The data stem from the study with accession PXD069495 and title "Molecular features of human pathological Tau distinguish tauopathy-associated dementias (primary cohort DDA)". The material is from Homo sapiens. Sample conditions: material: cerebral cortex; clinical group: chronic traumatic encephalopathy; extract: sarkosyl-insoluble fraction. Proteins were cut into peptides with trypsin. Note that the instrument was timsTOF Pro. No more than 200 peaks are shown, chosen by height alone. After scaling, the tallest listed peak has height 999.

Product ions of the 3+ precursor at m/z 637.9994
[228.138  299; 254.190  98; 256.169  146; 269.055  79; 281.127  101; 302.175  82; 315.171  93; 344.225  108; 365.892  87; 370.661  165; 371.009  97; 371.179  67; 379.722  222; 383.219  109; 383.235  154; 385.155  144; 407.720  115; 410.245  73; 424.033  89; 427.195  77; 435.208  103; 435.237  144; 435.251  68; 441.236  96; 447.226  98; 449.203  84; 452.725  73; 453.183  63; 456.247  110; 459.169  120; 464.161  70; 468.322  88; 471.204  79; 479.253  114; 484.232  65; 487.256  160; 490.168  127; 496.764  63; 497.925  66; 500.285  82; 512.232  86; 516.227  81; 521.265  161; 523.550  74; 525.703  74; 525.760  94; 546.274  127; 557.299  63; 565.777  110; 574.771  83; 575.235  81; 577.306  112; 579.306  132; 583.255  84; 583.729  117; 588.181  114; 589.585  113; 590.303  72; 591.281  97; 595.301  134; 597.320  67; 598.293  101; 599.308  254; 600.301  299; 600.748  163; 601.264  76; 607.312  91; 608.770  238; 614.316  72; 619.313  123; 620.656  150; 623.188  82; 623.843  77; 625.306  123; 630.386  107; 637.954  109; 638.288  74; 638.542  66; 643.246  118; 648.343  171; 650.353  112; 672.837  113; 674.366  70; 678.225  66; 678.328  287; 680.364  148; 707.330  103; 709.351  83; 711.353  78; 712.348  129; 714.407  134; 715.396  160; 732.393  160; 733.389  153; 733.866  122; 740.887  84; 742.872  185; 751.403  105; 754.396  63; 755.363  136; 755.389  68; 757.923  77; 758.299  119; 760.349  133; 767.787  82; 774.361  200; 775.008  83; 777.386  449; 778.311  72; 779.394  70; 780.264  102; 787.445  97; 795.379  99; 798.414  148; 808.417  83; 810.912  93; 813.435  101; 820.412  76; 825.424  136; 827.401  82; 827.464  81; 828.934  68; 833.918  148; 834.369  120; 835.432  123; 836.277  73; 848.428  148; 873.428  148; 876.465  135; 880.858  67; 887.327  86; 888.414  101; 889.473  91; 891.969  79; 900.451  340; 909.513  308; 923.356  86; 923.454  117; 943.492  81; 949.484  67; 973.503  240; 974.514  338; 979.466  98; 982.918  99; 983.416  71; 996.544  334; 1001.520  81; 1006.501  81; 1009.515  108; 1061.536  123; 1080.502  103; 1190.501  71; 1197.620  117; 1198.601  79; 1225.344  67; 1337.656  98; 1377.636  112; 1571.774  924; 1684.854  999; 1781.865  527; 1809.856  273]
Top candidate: LNLSC[Propionamide]IHSPVVNELM[Oxidation]R
Match probability: 99%
Other contenders: none
Chemical formula: C81H138N24O25S2
Theoretical neutral mass: 1910.9706 Da
Mass error: +3.0 ppm
Explained intensity: 32%
Backbone bonds with an ion: 10 of 15
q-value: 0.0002
Source protein: Nucleolar protein 58 (NOP58, Q9Y2X3)
Position in protein: 102-117
Protein's organism: Homo sapiens
Residues whose order the peaks leave open: C5-I6, H7-S8, N12-E13, L14-R16
Assigned peaks: 228.138: b2, 410.245: b4-18, 435.237: y3, 456.247: int(VNEL), 487.256: y8^2, 500.285: y4-64, 512.232: int(SC[Propionamide]IH), 546.274: y4-18, 590.303: y10-18^2, 599.308: y10^2, 600.301: y15^3, 678.328: y5, 715.396: b6, 733.866: y12-18^2, 742.872: y12^2, 777.386: y6, 833.918: y14-18^2, 835.432: b7-17, 876.465: y7, 909.513: y8-64, 973.503: y8, 996.544: y9-64, 1197.620: y10, 1571.774: y13, 1684.854: y14, 1781.865: y15-17